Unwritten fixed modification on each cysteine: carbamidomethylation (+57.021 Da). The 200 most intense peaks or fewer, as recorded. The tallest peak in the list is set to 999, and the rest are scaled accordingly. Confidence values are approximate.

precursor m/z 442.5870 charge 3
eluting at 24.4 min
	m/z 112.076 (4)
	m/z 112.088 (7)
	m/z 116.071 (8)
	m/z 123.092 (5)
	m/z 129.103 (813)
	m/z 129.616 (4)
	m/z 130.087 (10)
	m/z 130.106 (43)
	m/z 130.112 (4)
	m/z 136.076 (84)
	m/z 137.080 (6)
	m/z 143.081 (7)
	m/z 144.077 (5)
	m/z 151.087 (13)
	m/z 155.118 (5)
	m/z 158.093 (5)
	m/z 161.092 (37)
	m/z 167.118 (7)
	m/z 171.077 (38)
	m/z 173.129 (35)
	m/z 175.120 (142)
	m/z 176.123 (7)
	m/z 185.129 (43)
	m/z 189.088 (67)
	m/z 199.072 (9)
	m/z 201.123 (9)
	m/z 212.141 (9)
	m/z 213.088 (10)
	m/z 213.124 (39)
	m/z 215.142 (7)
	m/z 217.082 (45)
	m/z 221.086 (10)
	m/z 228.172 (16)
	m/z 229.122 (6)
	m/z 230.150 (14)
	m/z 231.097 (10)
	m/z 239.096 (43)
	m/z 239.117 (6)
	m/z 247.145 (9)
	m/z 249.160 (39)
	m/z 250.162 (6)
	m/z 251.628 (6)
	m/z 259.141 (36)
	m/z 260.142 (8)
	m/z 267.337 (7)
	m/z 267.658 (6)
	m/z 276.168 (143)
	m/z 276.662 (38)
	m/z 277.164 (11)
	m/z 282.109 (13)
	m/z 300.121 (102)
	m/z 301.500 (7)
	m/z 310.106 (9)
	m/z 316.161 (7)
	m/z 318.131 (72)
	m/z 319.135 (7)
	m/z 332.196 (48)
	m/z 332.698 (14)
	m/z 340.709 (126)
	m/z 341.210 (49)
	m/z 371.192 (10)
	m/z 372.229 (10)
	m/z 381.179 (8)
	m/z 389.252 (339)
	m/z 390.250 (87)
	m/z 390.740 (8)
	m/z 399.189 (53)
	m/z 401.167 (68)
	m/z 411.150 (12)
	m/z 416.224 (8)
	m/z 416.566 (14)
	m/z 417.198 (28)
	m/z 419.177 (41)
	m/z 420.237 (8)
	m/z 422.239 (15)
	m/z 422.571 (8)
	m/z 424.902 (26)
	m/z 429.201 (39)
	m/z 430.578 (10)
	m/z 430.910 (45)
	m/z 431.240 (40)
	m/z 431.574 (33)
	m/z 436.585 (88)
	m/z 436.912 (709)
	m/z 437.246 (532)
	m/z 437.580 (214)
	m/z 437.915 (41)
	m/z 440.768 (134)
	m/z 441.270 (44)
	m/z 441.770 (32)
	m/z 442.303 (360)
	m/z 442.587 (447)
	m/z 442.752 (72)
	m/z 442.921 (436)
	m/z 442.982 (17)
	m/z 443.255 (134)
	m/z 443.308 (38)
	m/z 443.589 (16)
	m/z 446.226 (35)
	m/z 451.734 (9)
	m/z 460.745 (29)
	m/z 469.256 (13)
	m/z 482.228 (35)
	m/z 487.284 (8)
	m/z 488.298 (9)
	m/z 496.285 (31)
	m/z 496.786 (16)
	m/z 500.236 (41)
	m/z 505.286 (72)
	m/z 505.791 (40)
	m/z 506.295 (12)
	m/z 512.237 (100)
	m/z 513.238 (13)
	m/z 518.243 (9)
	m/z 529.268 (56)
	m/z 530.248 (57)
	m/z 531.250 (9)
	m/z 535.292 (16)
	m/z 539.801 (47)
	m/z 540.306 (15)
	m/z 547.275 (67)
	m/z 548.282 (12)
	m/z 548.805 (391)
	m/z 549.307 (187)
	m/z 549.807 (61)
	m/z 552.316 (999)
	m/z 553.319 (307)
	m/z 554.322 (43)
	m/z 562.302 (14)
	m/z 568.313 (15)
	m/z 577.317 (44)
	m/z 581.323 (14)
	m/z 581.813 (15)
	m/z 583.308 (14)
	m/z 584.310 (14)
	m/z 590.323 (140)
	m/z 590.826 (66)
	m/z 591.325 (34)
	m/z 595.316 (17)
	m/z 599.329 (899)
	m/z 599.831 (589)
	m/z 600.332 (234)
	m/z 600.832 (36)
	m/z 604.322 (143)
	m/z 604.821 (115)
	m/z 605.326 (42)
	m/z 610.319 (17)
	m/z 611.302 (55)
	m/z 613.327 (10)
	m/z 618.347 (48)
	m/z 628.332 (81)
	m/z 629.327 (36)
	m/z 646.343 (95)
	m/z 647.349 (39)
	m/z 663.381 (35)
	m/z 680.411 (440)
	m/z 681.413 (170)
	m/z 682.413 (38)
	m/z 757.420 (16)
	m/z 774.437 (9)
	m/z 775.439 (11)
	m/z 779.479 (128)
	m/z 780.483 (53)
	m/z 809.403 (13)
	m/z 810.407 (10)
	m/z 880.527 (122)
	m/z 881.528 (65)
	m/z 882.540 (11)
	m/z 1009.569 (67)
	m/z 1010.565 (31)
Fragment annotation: 112.088 Imm-R-NH3 | 136.076 Imm-Y | 137.080 Imm-Y isotope | 158.093 y1-NH3 | 161.092 internal-TS-CO | 171.077 internal-TS-H2O | 173.129 internal-TV-CO | 175.120 y1 | 176.123 y1 isotope | 189.088 internal-TS | 199.072 internal-SE-H2O | 201.123 internal-TV | 212.141 b2-H2O | 213.088 internal-ET-H2O | 213.124 b2-NH3 | 215.142 internal-LT | 217.082 internal-SE | 228.172 internal-VK | 230.150 b2 | 231.097 internal-ET | 259.141 y2-NH3 | 260.142 y2-NH3 isotope | 267.658 y4-H2O++ | 276.168 y2 | 276.662 y4++ | 277.164 y4++ isotope | 300.121 internal-TSE-H2O | 318.131 internal-TSE | 319.135 internal-TSE isotope | 332.196 y5-NH3++ | 332.698 y5-NH3++ isotope | 340.709 y5++ | 341.210 y5++ isotope | 372.229 y3-NH3 | 389.252 y3 | 417.198 internal-SETV | 419.177 internal-TSET | 429.201 b4-NH3 | 436.585 prec-H2O+++ | 436.912 prec-NH3+++ | 437.246 prec-NH3+++ isotope | 437.580 prec-NH3+++ 2nd isotope | 437.915 prec-NH3+++ 3rd isotope | 440.768 y7++ | 441.270 y7++ isotope | 441.770 y7++ 2nd isotope | 442.587 prec+++ | 442.921 prec+++ isotope | 443.255 prec+++ 2nd isotope | 443.589 prec+++ 3rd isotope | 446.226 b4 | 460.745 b8-NH3++ | 469.256 b8++ | 496.285 y8-H2O++ | 496.786 y8-H2O++ isotope | 505.286 y8++ | 505.791 y8++ isotope | 506.295 internal-KYLT | 529.268 b5-H2O | 530.248 b5-NH3 | 531.250 b5-NH3 isotope | 535.292 y4-NH3 | 539.801 y9-H2O++ | 540.306 y9-H2O++ isotope | 547.275 b5 | 548.282 b5 isotope | 548.805 y9++ | 549.307 y9++ isotope | 549.807 y9++ 2nd isotope | 552.316 y4 | 553.319 y4 isotope | 554.322 y4 2nd isotope | 590.323 y10-H2O++ | 590.826 y10-H2O++ isotope | 591.325 y10-H2O++ 2nd isotope | 599.329 y10++ | 599.831 y10++ isotope | 600.332 y10++ 2nd isotope | 600.832 y10++ 3rd isotope | 618.347 a6 | 628.332 b6-H2O | 646.343 b6 | 647.349 b6 isotope | 663.381 y5-NH3 | 680.411 y5 | 681.413 y5 isotope | 682.413 y5 2nd isotope | 774.437 b7 | 779.479 y6 | 780.483 y6 isotope | 880.527 y7 | 881.528 y7 isotope | 1009.569 y8 | 1010.565 y8 isotope
Match: KTSETVKYLTR
Certainty: 0.99
Theoretical neutral mass: 1324.7351 Da; Intensity explained: 78%; Cleavages seen: 10 of 10; Measured neutral mass: 1324.739 Da

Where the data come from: Derived from Homo sapiens. The digestion used trypsin. Fragmentation type: HCD.